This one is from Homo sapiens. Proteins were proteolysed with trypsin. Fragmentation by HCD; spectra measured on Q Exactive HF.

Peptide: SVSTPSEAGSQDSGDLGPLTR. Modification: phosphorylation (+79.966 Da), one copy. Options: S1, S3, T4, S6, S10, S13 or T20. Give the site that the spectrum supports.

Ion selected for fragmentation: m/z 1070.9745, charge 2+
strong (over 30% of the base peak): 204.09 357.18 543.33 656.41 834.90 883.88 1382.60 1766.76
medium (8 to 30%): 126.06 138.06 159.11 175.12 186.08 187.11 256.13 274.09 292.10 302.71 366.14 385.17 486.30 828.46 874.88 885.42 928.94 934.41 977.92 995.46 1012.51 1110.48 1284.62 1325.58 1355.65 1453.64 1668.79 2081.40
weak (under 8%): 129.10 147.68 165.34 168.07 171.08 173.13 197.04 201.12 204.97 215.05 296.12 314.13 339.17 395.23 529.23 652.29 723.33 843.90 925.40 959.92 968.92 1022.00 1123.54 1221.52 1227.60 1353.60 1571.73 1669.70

The residue carrying it is S13: SVSTPSEAGSQDS[Phospho]GDLGPLTR. Looking at y9 at 995.46 and y10 at 1110.48, the match is with S13, not with S10. A fit to y9 at 995.46, y13 at 1382.60 and y14 at 1453.64 is obtained with S13 and not with S6. Fits S13, not T20: y4 at 486.30, y5 at 543.33 and y6 at 656.41.

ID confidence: firm, 99%
Peak labels: {"a2": 159.11, "y1": 175.12, "b2": 187.11, "b3-H2O": 256.13, "PSE-H2O internal": 296.12, "PSE internal": 314.13, "b4-H2O": 357.18, "PSEA internal": 385.17, "y4": 486.30, "PSEAGS internal": 529.23, "y5": 543.33, "y6": 656.41, "y8": 828.46, "y17-H3PO4++": 834.90, "y17-H2O++": 874.88, "y17++": 883.88, "y18-H3PO4++": 885.42, "y18-H2O++": 925.40, "y19-H3PO4++": 928.94, "y18++": 934.41, "y19-H2O++": 968.92, "y19++": 977.92, "y9": 995.46, "y10-H3PO4": 1012.51, "y10": 1110.48, "y11-NH3": 1221.52, "y12-H3PO4": 1227.60, "y13-H3PO4": 1284.62, "y12": 1325.58, "y14-H3PO4": 1355.65, "y13": 1382.60, "y14": 1453.64, "y16-H3PO4": 1571.73, "y17-H3PO4": 1668.79, "y16": 1669.70, "y17": 1766.76}